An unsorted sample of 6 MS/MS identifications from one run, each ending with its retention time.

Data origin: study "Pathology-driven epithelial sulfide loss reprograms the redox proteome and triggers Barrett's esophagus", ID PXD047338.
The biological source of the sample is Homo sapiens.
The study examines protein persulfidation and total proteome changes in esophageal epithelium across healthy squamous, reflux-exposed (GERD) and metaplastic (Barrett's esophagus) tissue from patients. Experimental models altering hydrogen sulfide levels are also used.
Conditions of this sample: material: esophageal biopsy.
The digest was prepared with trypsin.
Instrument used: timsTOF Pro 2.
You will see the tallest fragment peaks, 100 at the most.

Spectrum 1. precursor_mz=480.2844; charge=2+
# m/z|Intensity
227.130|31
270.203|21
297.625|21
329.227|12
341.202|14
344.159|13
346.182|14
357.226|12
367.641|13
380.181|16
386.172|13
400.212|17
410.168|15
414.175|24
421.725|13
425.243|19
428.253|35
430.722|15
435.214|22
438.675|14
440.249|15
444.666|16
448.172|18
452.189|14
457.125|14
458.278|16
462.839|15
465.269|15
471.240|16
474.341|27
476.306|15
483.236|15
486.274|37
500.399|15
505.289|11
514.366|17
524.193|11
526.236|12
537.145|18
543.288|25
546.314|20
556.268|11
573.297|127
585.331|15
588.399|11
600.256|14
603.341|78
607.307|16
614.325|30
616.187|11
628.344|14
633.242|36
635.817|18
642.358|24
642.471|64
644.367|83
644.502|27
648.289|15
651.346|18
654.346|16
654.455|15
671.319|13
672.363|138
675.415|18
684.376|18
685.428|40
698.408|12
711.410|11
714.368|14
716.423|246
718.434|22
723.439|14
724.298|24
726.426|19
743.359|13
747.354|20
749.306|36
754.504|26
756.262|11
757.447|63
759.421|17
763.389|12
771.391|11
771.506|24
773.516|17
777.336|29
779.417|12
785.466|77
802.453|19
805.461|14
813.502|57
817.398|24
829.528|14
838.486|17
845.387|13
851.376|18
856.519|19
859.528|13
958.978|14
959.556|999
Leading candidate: SRIESVLR
Confidence in the match: 98%
Explained peaks: 959.556 = parent; 716.423 = y6; 672.363 = b6; 573.297 = b5; 644.367 = a6; 603.341 = y5; 785.466 = b7; 486.274 = b4; 428.253 = y7-NH3(2+); 654.346 = b6-H2O; 585.331 = y5-H2O; 329.227 = a3; 357.226 = b3; 698.408 = y6-H2O; 556.268 = b5-NH3
Recorded at 30.0 min

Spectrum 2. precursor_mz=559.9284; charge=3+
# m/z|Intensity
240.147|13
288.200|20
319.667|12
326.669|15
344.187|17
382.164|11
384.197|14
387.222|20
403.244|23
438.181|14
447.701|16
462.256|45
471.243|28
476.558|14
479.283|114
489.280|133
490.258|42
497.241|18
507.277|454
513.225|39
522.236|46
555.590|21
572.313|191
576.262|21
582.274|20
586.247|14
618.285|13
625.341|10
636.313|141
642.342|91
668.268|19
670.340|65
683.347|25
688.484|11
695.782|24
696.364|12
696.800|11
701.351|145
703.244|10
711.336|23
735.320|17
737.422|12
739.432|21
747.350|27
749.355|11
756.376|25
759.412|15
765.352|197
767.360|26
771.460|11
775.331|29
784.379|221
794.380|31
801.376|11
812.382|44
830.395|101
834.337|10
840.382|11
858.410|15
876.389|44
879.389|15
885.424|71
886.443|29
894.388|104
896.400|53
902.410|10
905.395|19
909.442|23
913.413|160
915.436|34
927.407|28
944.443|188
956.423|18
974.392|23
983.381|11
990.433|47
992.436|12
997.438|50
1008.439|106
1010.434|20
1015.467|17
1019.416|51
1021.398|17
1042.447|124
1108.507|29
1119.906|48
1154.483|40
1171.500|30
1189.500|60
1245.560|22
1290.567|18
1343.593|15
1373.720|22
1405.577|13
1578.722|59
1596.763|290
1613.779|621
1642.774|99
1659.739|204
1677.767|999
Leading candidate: VRNHYNEEM(ox)SNLR
Confidence in the match: 99%
Explained peaks: 1677.767 = parent; 507.277 = b4; 784.379 = b6; 765.352 = y6; 572.313 = y5-CH4SO; 944.443 = y8-CH4SO; 913.413 = b7; 701.351 = y6-CH4SO; 636.313 = y5; 489.280 = y4; 479.283 = a4; 1008.439 = y8; 894.388 = y7; 830.395 = y7-CH4SO; 642.342 = a5; 885.424 = a7; 670.340 = b5; 1189.500 = b9; 1578.722 = y12; 896.400 = b7-NH3; 990.433 = y8-H2O; 876.389 = y7-H2O; 490.258 = b4-NH3; 1154.483 = y9-NH3; 513.225 = b8-NH3(2+); 1171.500 = y9; 747.350 = y6-H2O; 767.360 = b6-NH3; 695.782 = b11(2+); 288.200 = y2; 1290.567 = y10-H2O; 447.701 = y7(2+); 326.669 = b5-H2O(2+); 586.247 = y9(2+); 1405.577 = y11-NH3
Recorded at 12.3 min

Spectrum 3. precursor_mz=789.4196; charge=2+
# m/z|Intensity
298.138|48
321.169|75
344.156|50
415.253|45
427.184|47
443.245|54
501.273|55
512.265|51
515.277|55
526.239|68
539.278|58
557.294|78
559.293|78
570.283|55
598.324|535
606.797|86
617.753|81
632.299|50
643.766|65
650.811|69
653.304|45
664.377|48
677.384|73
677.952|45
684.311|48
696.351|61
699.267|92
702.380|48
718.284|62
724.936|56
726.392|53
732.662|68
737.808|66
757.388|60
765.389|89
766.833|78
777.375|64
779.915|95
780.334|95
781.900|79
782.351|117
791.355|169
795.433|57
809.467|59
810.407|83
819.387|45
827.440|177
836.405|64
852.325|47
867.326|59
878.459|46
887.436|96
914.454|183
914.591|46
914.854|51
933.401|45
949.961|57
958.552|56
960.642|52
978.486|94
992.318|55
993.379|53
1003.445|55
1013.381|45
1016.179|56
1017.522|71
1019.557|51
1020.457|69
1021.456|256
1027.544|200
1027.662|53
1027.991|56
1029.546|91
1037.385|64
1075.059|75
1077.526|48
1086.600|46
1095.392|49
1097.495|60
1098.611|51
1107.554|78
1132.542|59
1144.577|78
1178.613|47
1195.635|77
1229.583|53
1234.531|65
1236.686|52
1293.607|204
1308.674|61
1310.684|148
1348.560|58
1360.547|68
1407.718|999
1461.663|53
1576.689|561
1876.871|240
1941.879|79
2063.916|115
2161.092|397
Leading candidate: GLPDPALSTQPAPASR
Confidence in the match: 99%
Explained peaks: 1407.718 = y14; 598.324 = y6; 1027.544 = y10; 914.454 = y9; 827.440 = y8; 1310.684 = y13; 810.407 = y8-NH3; 1195.635 = y12; 501.273 = y5; 726.392 = y7; 1098.611 = y11; 664.377 = b7; 1178.613 = y12-NH3
Recorded at 56.6 min

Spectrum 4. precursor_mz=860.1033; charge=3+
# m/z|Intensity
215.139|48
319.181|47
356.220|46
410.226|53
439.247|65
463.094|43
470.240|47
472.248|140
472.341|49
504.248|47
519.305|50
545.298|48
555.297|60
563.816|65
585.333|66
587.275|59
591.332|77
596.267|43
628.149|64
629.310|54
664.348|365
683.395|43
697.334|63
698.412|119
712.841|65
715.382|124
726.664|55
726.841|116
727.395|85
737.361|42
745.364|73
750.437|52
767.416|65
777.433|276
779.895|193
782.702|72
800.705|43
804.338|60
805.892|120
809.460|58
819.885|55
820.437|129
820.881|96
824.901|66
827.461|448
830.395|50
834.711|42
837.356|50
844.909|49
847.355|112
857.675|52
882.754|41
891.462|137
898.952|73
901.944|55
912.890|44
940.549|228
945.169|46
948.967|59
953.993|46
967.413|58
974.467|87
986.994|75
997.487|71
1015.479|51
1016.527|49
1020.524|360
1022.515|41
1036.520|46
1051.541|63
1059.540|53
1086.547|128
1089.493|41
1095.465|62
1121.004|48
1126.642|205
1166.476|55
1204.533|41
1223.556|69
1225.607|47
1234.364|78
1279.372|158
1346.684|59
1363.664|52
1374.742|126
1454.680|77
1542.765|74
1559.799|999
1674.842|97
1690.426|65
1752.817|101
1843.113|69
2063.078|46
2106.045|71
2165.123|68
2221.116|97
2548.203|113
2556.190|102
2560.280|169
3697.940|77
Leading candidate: M(ox)KGLAFIQDPDGYWIEILNPNK
Confidence in the match: 99%
Explained peaks: 827.461 = y7; 664.348 = b6; 1020.524 = b9; 777.433 = b7; 940.549 = y8; 1126.642 = y9; 779.895 = y13(2+); 472.248 = y4; 698.412 = y6; 726.841 = b13(2+); 2221.116 = b19; 997.487 = b17(2+); 585.333 = y5; 563.816 = y9(2+); 555.297 = y9-NH3(2+); 948.967 = y16-H2O(2+); 1346.684 = y11; 809.460 = y7-H2O; 819.885 = b14(2+); 504.248 = internal FIQD; 356.220 = internal IEI; 1022.515 = y17-H2O(2+)
Recorded at 131.4 min

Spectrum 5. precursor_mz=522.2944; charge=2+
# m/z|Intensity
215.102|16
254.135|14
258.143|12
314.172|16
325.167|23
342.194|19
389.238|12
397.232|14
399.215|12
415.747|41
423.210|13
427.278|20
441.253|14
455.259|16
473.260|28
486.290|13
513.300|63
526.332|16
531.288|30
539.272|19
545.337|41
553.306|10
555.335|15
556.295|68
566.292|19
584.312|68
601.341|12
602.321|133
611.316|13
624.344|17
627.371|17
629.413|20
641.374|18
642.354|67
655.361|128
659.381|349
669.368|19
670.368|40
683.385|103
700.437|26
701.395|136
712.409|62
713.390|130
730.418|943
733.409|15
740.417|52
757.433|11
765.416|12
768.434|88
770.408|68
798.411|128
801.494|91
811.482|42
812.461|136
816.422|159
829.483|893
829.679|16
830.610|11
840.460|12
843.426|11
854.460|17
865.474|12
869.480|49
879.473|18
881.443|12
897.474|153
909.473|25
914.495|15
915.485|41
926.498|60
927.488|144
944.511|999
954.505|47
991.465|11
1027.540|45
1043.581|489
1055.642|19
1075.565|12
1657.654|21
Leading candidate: VDVANRLEK
Confidence in the match: 99%
Explained peaks: 944.511 = y8; 730.418 = y6; 829.483 = y7; 1043.581 = parent; 659.381 = y5; 897.474 = b8; 927.488 = y8-NH3; 812.461 = y7-NH3; 713.390 = y6-NH3; 768.434 = b7; 642.354 = y5-NH3; 712.409 = y6-H2O; 926.498 = y8-H2O; 869.480 = a8; 811.482 = y7-H2O; 545.337 = y4; 641.374 = y5-H2O; 879.473 = b8-H2O; 215.102 = b2; 314.172 = b3; 441.253 = internal VANR; 389.238 = y3; 258.143 = y2-H2O
Recorded at 24.1 min

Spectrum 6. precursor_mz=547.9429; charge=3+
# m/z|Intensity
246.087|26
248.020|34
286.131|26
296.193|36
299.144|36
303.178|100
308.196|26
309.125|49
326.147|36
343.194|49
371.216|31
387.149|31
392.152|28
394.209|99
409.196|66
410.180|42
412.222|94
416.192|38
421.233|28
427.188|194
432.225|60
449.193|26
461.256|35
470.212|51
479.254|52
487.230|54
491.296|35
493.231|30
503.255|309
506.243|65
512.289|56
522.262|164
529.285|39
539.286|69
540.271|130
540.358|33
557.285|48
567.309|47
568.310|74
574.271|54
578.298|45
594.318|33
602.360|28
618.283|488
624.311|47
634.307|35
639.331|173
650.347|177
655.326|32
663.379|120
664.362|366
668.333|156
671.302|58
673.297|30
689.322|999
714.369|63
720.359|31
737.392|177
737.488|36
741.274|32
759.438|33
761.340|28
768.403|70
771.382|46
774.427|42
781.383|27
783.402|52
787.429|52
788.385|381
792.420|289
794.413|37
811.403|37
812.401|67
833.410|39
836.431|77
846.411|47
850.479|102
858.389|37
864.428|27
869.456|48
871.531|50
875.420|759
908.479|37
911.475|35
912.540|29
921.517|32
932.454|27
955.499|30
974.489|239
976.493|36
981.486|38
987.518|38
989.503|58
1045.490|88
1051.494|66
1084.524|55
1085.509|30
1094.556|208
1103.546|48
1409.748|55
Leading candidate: (pyro)-QRASLETAIADAEQR
Confidence in the match: 99%
Explained peaks: 689.322 = y6; 618.283 = y5; 503.255 = y4; 974.489 = y9; 522.262 = b5-NH3; 668.333 = b6; 303.178 = y2; 539.286 = b5; 432.225 = y3; 671.302 = y6-H2O; 1103.546 = y10; 387.149 = internal ADAE; 1085.509 = y10-H2O
Recorded at 50.8 min